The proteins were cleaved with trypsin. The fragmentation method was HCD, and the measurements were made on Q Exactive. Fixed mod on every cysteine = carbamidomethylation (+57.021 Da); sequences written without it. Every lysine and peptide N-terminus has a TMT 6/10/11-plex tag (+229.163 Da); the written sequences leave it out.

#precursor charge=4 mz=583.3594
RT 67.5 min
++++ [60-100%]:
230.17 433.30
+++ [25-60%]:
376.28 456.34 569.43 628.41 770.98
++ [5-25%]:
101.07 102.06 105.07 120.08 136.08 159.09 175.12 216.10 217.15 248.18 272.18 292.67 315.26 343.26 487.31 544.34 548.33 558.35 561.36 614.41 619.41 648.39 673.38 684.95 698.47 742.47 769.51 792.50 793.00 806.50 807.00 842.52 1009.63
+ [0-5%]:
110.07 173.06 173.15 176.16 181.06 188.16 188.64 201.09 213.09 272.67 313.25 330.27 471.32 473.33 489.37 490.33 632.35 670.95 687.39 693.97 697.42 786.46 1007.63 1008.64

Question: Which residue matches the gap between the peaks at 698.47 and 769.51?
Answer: Observed 71.04, residue mass 71.04, matched to alanine (A).

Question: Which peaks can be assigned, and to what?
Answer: y1 at 376.28; y1++ at 188.64; y2 at 433.30; y2++ at 217.15; y3 at 561.36; y4 at 648.39; b1 at 343.26; b2 at 456.34; b3 at 569.43; b4 at 698.47; b5 at 769.51; b7++ at 628.41; b8++ at 684.95; b9++ at 742.47; b10++ at 770.98; b11++ at 806.50; y3-NH3 at 544.34; y3-NH3++ at 272.67; b7-H2O++ at 619.41; a1 at 315.26; DG internal at 173.06; EA internal at 201.09; SQ internal at 216.10; EK internal at 487.31; AEK internal at 558.35; EAEK internal at 687.39; imm. Q at 101.07; imm. E at 102.06; whole tag at 230.17; b11++ iso1 at 807.00

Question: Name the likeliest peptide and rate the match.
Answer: IILEAEKIDGAASQGK (0.99)

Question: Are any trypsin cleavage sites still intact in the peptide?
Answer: The number of missed sites is 1: after K7.

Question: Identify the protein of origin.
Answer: GTP-binding protein Rheb (Rheb, Q921J2, Mus musculus), residues 163 to 178.